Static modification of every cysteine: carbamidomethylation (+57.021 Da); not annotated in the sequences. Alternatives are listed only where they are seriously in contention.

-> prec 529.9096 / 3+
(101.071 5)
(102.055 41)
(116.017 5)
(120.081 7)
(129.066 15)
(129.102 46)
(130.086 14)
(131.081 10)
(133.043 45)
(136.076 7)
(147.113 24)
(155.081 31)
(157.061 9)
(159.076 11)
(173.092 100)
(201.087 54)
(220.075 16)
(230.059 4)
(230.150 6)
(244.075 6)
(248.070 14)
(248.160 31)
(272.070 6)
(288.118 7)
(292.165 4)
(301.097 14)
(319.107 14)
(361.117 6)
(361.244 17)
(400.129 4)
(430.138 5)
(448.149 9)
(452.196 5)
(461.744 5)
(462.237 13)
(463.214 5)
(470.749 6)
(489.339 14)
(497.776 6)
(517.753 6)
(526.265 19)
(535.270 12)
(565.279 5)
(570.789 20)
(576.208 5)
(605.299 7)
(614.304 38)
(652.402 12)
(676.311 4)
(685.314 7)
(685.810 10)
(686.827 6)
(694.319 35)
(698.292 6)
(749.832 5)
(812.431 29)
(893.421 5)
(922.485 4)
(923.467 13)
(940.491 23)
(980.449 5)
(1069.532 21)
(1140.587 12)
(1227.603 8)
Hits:
  AECSAEQCYKITK: very strong
Mods: only the fixed ones
Calculated monoisotopic mass: 1586.7069 Da
Explained intensity: 86%
Organism: Homo sapiens
Assignments: Q immonium (101.071), E immonium (102.055), y_1-H2O (129.102), y_1-NH3 (130.086), int SA-CO (131.081), C(cam) immonium (133.043), Y immonium (136.076), y_1 (147.113), int SA (159.076), a_2 (173.092), b_2 (201.087), int CS-CO (220.075), int CS-H2O (230.059), y_2-H2O (230.150), int CS (248.070), y_2 (248.160), int SAE (288.118), int YK (292.165), int CSA-H2O (301.097), int CSA (319.107), b_3 (361.117), y_3 (361.244), b_4-H2O (430.138), b_4 (448.149), int CYK (452.196), y_7-H2O++ (461.744), y_7-NH3++ (462.237), y_11+++ (463.214), y_7++ (470.749), y_4 (489.339), y_8-H2O++ (526.265), y_8++ (535.270), int CYKI (565.279), y_9++ (570.789), y_10-H2O++ (605.299), y_10++ (614.304), y_5 (652.402), y_11-H2O++ (685.314), y_11-NH3++ (685.810), y_11++ (694.319), y_12-H2O++ (749.832), y_6 (812.431), y_7-H2O (922.485), y_7-NH3 (923.467), y_7 (940.491), y_8 (1069.532), y_10 (1227.603)

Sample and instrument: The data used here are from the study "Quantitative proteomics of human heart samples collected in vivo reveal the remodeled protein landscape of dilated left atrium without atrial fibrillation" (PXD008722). The origin of the sample is Homo sapiens. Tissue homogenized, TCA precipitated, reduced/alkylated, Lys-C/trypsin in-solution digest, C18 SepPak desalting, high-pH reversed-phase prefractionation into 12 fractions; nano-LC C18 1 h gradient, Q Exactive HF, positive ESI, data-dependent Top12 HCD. For digestion, trypsin was used. Fragmentation | HCD.